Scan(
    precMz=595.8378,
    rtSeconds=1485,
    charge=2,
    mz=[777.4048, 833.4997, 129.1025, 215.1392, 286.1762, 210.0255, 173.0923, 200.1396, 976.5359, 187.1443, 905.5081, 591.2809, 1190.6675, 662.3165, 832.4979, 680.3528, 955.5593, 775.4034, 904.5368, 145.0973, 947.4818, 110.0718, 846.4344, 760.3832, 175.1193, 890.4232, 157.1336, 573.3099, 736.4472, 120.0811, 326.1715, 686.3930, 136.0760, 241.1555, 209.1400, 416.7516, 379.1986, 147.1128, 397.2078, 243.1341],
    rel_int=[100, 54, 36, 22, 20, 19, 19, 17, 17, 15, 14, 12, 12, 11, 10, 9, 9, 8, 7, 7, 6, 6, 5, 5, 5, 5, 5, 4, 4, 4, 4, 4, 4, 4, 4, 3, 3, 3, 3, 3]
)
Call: TLAKPPNFFR
Posterior probability: 0.99
Mods: none
Calculated monoisotopic mass: 1189.6608 Da
Error: +0.2 ppm
Intensity explained: 48%
Bond coverage: 5 of 9
Observed mass: 1189.661 Da
Order not shown by the fragments: T1-L2, P6-F9
Peak labels: immonium F (120.0811), y1 (175.1193), a2 (187.1443), internal AK (200.1396), b2 (215.1392), b3 (286.1762), y5 (680.3528), y6-NH3 (760.3832), y6 (777.4048), y7 (905.5081), y8 (976.5359), p (1190.6675)

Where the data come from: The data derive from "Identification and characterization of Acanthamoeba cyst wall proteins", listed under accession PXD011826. The sample was sourced from Acanthamoeba castellanii str. Neff. Proteomic identification of cyst wall proteins of Acanthamoeba castellanii from purified mature cyst walls. Biological replicates were digested in solution or in gel with trypsin or chymotrypsin and analysed by LC-MS/MS to identify lectin families. Cysts bead-beaten, cyst walls purified on Percoll gradient and membrane filtration, reduced, alkylated, trypsin or chymotrypsin digestion; C18 nanoUPLC, 2-40% ACN gradient 40 or 90 min, Q Exactive or Q Exactive HF, data-dependent. Experimental condition: strain: Neff; material: purified mature cyst walls. Protease used: trypsin.